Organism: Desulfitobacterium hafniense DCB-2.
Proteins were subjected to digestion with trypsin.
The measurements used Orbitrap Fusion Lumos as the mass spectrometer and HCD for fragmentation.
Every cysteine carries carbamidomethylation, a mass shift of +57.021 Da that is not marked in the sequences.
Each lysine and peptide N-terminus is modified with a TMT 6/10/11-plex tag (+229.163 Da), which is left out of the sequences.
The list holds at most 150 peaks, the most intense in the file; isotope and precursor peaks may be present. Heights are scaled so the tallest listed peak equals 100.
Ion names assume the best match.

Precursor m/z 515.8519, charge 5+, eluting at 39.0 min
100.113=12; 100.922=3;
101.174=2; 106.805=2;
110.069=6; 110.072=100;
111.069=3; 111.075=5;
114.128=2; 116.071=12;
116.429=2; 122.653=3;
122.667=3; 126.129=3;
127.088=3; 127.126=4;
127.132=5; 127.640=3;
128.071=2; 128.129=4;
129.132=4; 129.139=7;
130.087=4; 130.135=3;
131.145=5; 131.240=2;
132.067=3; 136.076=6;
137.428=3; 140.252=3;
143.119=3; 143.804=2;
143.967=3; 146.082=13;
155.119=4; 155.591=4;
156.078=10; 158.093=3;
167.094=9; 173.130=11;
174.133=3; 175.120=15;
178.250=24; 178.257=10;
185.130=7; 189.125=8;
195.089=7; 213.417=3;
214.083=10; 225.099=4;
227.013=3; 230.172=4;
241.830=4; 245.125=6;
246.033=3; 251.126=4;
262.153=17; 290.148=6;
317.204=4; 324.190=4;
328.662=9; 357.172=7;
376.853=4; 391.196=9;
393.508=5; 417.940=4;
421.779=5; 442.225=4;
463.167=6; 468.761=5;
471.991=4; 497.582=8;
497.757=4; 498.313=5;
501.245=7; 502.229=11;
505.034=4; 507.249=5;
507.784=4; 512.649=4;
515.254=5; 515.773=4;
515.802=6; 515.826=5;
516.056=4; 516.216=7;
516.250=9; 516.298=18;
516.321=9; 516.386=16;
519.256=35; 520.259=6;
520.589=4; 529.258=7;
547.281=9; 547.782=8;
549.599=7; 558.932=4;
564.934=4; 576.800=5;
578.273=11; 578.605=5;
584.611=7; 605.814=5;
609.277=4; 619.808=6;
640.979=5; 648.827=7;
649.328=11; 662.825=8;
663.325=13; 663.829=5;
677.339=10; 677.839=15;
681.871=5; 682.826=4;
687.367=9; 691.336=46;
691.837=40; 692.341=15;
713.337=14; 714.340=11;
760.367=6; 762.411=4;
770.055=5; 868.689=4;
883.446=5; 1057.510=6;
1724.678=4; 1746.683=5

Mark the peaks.
110.072 (imm. H), 111.075 (imm. H isotope), 126.129 (reporter), 127.126 (reporter), 127.132 (reporter), 128.129 (reporter), 129.132 (reporter), 129.139 (reporter), 130.135 (reporter), 131.145 (reporter), 136.076 (imm. Y), 158.093 (y(1)-NH3), 167.094 (internal GH-CO), 175.120 (y(1)), 195.089 (internal GH), 225.099 (internal HS), 230.172 (intact tag), 245.125 (y(2)-NH3), 251.126 (y(4)-H2O²⁺), 262.153 (y(2)), 317.204 (b(1)), 324.190 (b(4)²⁺), 328.662 (y(5)²⁺), 357.172 (y(6)²⁺), 391.196 (y(3)), 442.225 (y(8)²⁺), 501.245 (y(4)-H2O), 502.229 (y(4)-NH3), 519.256 (y(4)), 520.259 (y(4) isotope), 529.258 (y(10)²⁺), 547.281 (b(8)²⁺), 547.782 (b(8)²⁺ isotope), 564.934 (b(15)³⁺), 662.825 (b(11)²⁺), 682.826 (b(12)-NH3²⁺), 687.367 (b(5)-NH3), 691.336 (b(12)²⁺), 691.837 (b(12)²⁺ isotope), 692.341 (b(12)²⁺ 2nd isotope), 713.337 (y(6)), 714.340 (y(6) isotope), 883.446 (y(8)), 1057.510 (y(10))

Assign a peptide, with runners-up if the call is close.
SSSRGPYESGSGHSSGLGHQESR
How sure: near certain
Other contenders: none

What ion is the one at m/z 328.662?
The peak at m/z 328.662 is the ion y(5)²⁺, which here means the last 5 residues (HQESR), charge 2+.

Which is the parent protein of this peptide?
Hornerin (HRNR, Q86YZ3, Homo sapiens), residues 568 to 590.

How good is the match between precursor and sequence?
Theory gives m/z 515.8475; the error is then +8.6 ppm.